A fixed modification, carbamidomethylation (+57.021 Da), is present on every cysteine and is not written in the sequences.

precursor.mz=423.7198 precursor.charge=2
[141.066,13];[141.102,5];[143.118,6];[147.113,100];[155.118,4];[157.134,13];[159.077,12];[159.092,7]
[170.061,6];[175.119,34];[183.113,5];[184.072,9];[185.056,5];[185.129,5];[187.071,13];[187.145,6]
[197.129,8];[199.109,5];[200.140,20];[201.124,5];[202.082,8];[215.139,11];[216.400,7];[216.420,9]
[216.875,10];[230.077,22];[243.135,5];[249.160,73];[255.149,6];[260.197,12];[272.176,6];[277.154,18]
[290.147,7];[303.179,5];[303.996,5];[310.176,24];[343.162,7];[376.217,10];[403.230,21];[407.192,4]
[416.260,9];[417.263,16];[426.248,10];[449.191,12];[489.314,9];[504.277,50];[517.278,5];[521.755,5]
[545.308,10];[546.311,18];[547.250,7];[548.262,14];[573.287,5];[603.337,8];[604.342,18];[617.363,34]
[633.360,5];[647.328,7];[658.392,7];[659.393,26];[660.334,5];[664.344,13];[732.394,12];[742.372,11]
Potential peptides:
* NDLTLDR | 99%
Formula: C34H59N11O14
Calculated mass: 845.4243 Da
Precursor error: +0.9 ppm
Matched peaks:
175.12 → y1
202.08 → a2
230.08 → b2
290.15 → y2
343.16 → b3
403.23 → y3
504.28 → y4
617.36 → y5
732.39 → y6

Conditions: The sample comes from Bos taurus. The proteins had been digested by trypsin. MS2 spectra: HCD, acquired on Q Exactive.